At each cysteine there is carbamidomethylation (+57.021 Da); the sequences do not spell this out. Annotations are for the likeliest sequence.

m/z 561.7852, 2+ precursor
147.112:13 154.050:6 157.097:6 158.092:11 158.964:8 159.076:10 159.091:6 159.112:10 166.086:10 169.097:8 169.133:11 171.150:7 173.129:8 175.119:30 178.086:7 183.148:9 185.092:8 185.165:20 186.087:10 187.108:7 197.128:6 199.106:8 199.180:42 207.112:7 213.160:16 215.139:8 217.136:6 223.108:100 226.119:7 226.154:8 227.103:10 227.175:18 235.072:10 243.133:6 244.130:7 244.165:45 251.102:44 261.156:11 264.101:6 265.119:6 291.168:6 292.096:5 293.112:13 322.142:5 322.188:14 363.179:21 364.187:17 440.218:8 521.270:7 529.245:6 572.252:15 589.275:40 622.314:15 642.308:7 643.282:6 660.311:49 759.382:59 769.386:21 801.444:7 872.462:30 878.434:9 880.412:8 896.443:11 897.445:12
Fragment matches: 175.12 -> y1 +R, 363.18 -> y3 +GM, 589.28 -> y5 +PE, 660.31 -> y6 +A, 759.38 -> y7 +V, 872.46 -> y8 +I, 251.10 -> b2 +SY, 364.19 -> b3 +I, 158.09 -> y1-NH3, 572.25 -> y5-NH3, 642.31 -> y6-H2O, 643.28 -> y6-NH3, 322.14 -> y6-NH3²⁺, 223.11 -> a2, 169.10 -> int AP, 185.17 -> int IV-CO, 199.11 -> int PE-CO, 213.16 -> int IV, 227.10 -> int PE
Potential peptides:
1. SYIVAPEGMR	near certain, 99%
Mods: none
Molecular formula: C49H79N13O15S
Protein: Large ribosomal subunit protein uL2m (MMYC01_201010, A0A175WDF4)
Location: 161-170
Order not shown by the fragments: S1-Y2, P6-E7, G8-M9

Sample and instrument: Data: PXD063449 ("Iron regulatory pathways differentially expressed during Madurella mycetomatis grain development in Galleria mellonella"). organism=Madurella mycetomatis. The sample: strain: MM55; material: mycelia; treatment: iron limitation; time: 7 days; medium: iron-deplete yeast nitrogen base with glucose and glutamine, pH 6.5; extract: SDS lysate, FASP tryptic digest. Proteins were proteolysed with trypsin. Instrument used: Q Exactive. Fragmentation used: HCD.